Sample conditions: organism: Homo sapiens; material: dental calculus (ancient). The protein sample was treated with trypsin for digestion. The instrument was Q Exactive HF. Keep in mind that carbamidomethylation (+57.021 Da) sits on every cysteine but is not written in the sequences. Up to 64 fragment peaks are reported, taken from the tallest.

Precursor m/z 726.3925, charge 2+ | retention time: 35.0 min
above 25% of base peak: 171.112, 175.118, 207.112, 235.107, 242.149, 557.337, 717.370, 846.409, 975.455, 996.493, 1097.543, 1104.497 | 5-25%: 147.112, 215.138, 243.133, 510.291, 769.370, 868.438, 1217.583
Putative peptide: VAAITGAVSGDTYVK (0.99)
Modified residues: none; Matched intensity: 43%; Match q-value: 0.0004; Observed mass: 1450.770 Da; Residues the ladder does not order: V1-A2, G6-A7, S9-D11, T12-V14
Peak identities: 147.112 = y1; 171.112 = b2; 215.138 = int IT; 242.149 = b3; 510.291 = y4; 769.370 = y7; 868.438 = y8; 996.493 = y10; 1097.543 = y11